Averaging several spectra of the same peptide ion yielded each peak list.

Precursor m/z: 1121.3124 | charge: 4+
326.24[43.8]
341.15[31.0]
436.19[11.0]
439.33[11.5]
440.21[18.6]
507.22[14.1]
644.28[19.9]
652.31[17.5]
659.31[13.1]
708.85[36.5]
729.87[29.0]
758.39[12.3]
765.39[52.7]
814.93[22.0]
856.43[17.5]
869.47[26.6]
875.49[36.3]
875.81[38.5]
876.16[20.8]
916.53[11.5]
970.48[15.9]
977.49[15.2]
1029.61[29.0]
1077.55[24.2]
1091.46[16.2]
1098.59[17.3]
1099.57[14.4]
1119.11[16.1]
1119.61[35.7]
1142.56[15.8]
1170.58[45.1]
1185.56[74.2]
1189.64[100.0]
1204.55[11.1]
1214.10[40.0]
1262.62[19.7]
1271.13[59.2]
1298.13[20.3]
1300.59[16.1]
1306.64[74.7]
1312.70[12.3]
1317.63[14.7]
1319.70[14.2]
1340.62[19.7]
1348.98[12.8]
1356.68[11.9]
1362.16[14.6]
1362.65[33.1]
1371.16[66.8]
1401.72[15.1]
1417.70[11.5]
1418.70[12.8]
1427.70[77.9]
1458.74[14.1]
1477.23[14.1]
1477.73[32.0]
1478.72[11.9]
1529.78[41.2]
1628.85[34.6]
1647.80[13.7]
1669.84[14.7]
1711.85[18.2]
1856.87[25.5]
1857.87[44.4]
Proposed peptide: IVILPHQDLC[Carbamidomethyl]PDGAVLEANSGETILDAALRN[Deamidated]GIEIEHAC[Carbamidomethyl]EK
Match confidence: 99%
Theoretical neutral mass: 4481.2207 Da; Backbone bonds with an ion: 22 of 40; Source protein: 2Fe-2S ferredoxin (fdx, P0A9R4); Protein's organism: Escherichia coli
Identified fragments:
326.24[43.8] b3
341.15[31.0] internal-PDGA
436.19[11.0] y3
439.33[11.5] b4
440.21[18.6] internal-PDGAV
507.22[14.1] y4
644.28[19.9] y5
652.31[17.5] ?
659.31[13.1] ?
708.85[36.5] ?
729.87[29.0] b13++
758.39[12.3] ?
765.39[52.7] b14++
814.93[22.0] b15++
856.43[17.5] y15++
869.47[26.6] ?
875.49[36.3] ?
875.81[38.5] ?
876.16[20.8] ?
916.53[11.5] b8
970.48[15.9] y17++
977.49[15.2] ?
1029.61[29.0] b9
1077.55[24.2] y19++
1091.46[16.2] ?
1098.59[17.3] ?
1099.57[14.4] ?
1119.11[16.1] ?
1119.61[35.7] ?
1142.56[15.8] ?
1170.58[45.1] y21++
1185.56[74.2] y10
1189.64[100.0] b10
1204.55[11.1] ?
1214.10[40.0] y22++
1262.62[19.7] ?
1271.13[59.2] y23++
1298.13[20.3] y24-NH3++
1300.59[16.1] y11
1306.64[74.7] y24++
1312.70[12.3] ?
1317.63[14.7] ?
1319.70[14.2] ?
1340.62[19.7] ?
1348.98[12.8] ?
1356.68[11.9] ?
1362.16[14.6] y25-H2O++
1362.65[33.1] y25-NH3++
1371.16[66.8] y25++
1401.72[15.1] b12
1417.70[11.5] ?
1418.70[12.8] y26-H2O++
1427.70[77.9] y26++
1458.74[14.1] b13
1477.23[14.1] y27++
1477.73[32.0] y27++ 13C
1478.72[11.9] ?
1529.78[41.2] b14
1628.85[34.6] b15
1647.80[13.7] ?
1669.84[14.7] ?
1711.85[18.2] y15
1856.87[25.5] ?
1857.87[44.4] ?

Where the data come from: The sample is from Escherichia coli. Which fragmentation method? HCD.